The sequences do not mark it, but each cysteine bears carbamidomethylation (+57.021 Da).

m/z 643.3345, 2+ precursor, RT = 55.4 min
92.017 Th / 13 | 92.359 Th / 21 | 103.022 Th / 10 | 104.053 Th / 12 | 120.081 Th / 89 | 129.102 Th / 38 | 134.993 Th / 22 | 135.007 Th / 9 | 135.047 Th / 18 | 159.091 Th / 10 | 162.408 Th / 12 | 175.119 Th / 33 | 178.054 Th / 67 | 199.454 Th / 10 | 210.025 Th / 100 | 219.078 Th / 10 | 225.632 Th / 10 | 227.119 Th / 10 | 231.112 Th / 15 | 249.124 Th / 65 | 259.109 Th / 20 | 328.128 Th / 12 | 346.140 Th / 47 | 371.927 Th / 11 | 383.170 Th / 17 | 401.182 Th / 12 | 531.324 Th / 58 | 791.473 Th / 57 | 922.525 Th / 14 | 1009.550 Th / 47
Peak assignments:
104.053  imm M
120.081  imm F
175.119  y1
219.078  int SM
249.124  a2
259.109  b2-H2O
346.140  b3-H2O
531.324  y5
791.473  y7
922.525  y8
1009.550  y9
Candidate: EFSMFLATLAR
ID confidence: confident, 99%
Alternatives: n/a
Mods: none; Monoisotopic mass: 1284.6536 Da; Precursor mass error: +0.6 ppm; Intensity explained: 52%; Bonds covered: 5 of 10; Protein: S100-A5 (S10A5, B5XGM0); Taxon: Salmo salar; Measured neutral mass: 1284.654 Da; Residues the ladder does not order: E1-F2, F5-L6, A7-A10

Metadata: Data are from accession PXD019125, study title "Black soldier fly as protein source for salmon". Material from Salmo salar was analysed. Proteins were cut into peptides with trypsin. Precursors were fragmented using HCD; instrument: Q Exactive.